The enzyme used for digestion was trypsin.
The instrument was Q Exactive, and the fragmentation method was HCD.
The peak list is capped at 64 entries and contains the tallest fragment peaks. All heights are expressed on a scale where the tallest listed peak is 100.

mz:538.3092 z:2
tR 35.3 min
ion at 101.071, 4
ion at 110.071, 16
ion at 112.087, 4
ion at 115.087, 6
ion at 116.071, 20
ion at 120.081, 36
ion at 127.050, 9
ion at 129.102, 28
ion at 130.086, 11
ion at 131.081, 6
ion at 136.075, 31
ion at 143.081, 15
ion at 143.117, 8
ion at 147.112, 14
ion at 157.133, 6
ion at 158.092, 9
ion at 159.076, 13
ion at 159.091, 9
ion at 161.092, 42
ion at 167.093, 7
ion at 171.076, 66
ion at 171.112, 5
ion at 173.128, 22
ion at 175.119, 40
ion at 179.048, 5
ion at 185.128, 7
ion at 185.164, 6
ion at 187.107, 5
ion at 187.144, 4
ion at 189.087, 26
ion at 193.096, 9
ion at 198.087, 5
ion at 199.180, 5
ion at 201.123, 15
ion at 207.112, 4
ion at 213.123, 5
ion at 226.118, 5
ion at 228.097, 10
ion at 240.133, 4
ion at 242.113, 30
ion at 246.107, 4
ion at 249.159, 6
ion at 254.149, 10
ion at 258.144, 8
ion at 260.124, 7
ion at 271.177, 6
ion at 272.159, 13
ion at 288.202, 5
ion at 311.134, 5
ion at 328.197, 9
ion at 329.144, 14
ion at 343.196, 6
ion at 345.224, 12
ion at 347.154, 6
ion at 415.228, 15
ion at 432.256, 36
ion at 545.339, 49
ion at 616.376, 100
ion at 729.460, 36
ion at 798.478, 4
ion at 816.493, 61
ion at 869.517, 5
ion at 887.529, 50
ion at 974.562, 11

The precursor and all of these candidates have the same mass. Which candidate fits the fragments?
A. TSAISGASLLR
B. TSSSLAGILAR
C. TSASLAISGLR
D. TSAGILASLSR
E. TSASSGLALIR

(C)
In terms of matched b and y ions, the counts are 8 for A, 4 for B, 13 for C, 6 for D and 9 for E.

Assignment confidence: 0.99
Peak identities: 175.119 y1 | 288.202 y2 | 345.224 y3 | 432.256 y4 | 545.339 y5 | 616.376 y6 | 729.460 y7 | 816.493 y8 | 887.529 y9 | 974.562 y10 | 189.087 b2 | 260.124 b3 | 347.154 b4 | 158.092 y1-NH3 | 271.177 y2-NH3 | 328.197 y3-NH3 | 415.228 y4-NH3 | 798.478 y8-H2O | 869.517 y9-H2O | 171.076 b2-H2O | 242.113 b3-H2O | 329.144 b4-H2O | 161.092 a2 | 131.081 internal SA-CO | 143.117 internal GL-CO | 157.133 internal LA-CO | 159.076 internal SA | 171.112 internal GL | 173.128 internal SL-CO | 185.128 internal LA | 201.123 internal SL | 228.097 internal SAS-H2O | 240.133 internal ISG-H2O | 246.107 internal SAS | 254.149 internal ASL-H2O | 258.144 internal ISG | 272.159 internal ASL | 343.196 internal ASLA | 112.087 Imm-R-NH3